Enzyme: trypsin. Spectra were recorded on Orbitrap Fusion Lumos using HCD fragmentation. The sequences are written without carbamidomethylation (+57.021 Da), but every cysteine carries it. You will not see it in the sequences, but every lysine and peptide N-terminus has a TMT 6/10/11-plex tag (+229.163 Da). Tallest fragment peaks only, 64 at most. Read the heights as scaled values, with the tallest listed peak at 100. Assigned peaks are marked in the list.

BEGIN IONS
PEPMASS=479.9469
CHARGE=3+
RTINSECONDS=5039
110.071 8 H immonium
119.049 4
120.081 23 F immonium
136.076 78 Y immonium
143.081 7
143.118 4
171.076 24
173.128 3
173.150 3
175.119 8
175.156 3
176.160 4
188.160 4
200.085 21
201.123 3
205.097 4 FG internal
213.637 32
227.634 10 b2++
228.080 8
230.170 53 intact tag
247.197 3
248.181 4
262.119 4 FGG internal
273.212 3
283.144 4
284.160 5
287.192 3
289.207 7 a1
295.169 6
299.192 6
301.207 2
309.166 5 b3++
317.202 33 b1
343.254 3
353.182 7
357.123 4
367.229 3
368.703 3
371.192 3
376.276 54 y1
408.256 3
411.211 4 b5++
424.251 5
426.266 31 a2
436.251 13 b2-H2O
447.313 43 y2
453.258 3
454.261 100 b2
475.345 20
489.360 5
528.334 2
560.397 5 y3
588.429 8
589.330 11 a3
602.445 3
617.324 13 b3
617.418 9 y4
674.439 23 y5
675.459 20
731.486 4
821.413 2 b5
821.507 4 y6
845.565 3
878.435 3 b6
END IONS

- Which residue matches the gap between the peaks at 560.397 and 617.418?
  The gap is 57.021, which matches glycine (G), residue mass 57.021.

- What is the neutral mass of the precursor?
  1436.819 Da = 3 × (m/z − 1.00728).

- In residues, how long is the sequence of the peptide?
  9 residues.

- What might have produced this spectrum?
  1. SHYFGGLAK (confidence 99%)